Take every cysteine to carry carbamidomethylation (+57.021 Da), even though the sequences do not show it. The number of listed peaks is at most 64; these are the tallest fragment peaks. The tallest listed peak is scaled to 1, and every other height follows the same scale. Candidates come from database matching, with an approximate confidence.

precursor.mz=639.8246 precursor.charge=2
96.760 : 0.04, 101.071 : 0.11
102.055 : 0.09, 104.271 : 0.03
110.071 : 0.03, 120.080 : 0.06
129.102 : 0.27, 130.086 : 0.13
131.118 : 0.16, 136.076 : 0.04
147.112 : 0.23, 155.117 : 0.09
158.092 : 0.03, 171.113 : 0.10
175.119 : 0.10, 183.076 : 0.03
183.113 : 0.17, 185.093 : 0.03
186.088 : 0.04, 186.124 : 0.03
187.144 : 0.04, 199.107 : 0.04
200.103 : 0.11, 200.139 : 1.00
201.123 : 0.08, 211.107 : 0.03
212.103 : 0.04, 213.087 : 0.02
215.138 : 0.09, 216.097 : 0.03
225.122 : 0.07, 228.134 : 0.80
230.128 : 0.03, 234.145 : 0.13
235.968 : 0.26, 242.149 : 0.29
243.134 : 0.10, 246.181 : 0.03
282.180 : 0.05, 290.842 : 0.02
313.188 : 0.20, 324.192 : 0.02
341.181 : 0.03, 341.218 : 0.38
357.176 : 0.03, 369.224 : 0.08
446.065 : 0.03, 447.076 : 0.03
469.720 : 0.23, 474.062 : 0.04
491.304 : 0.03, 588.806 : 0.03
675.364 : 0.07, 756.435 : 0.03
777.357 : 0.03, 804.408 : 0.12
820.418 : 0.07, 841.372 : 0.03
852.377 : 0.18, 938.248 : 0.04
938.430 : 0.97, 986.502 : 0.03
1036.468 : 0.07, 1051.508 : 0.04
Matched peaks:
- y1, 175.119
- y3, 369.224
- y7, 841.372
- y8, 938.430
- y8(2+), 469.720
- y9, 1051.508
- b2, 228.134
- b3, 341.218
- y1-NH3, 158.092
- b2-NH3, 211.107
- b3-NH3, 324.192
- a2, 200.139
- internal PN, 212.103
- imm. E, 102.055
Plausible peptides:
* NLIPNDENPPR, 0.99
Error: -1.4 ppm; Share of listed intensity explained: 49%; Protein: NADPH--cytochrome P450 reductase (TRIADDRAFT_63169, B3RJK4); Position in protein: 488-498; Neutral mass: 1277.635 Da; Order not shown by the fragments: N1-L2, N5-N8

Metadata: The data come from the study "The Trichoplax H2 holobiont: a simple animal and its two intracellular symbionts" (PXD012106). organism=Trichoplax sp. H2. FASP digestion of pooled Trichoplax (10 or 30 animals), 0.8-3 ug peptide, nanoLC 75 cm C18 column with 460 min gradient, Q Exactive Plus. Experimental condition: material: whole animals. Protein cleavage by trypsin. Fragmentation used: HCD.